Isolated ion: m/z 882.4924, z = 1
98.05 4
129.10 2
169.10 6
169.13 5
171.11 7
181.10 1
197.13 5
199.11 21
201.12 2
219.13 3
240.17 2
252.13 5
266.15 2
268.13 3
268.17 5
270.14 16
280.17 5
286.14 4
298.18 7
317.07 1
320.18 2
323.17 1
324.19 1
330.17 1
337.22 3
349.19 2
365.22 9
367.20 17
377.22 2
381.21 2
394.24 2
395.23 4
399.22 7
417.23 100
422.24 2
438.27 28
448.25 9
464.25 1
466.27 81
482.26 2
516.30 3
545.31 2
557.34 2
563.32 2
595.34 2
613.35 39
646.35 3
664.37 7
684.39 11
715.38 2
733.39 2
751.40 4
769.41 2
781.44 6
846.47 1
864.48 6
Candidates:
#1 TPAPVPTSL (confident)
Precursor mass error: -0.8 ppm; Bond coverage: 8 of 8; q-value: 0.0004; Species: Homo sapiens; Neutral mass: 881.485 Da; Residues whose order the peaks leave open: none
Ion assignments:
m/z 169.10: internal PA
m/z 169.13: internal PV-CO
m/z 171.11: a2
m/z 197.13: internal PV
m/z 199.11: b2
m/z 201.12: y2-H2O
m/z 219.13: y2
m/z 266.15: internal PAP
m/z 268.13: internal PTS-H2O
m/z 268.17: internal APV
m/z 270.14: b3
m/z 280.17: internal VPT-H2O
m/z 286.14: internal PTS
m/z 298.18: internal VPT
m/z 320.18: y3
m/z 349.19: b4-H2O
m/z 365.22: internal PAPV
m/z 367.20: b4
m/z 395.23: internal PVPT
m/z 399.22: y4-H2O
m/z 417.23: y4
m/z 438.27: a5
m/z 448.25: b5-H2O
m/z 466.27: b5
m/z 482.26: internal PVPTS
m/z 516.30: y5
m/z 545.31: b6-H2O
m/z 563.32: b6
m/z 595.34: y6-H2O
m/z 613.35: y6
m/z 646.35: b7-H2O
m/z 664.37: b7
m/z 684.39: y7
m/z 733.39: b8-H2O
m/z 751.40: b8
m/z 781.44: y8
m/z 864.48: precursor-H2O

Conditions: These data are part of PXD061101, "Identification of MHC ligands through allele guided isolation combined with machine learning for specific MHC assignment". The biological source of the sample is Homo sapiens. Conditions of this sample: strain: LP-1; material: cell line MHC class I immunopeptides; extract: 50% acetonitrile C18 elution. The analysis was done without digesting the sample with a protease. Setup: Q Exactive, HCD.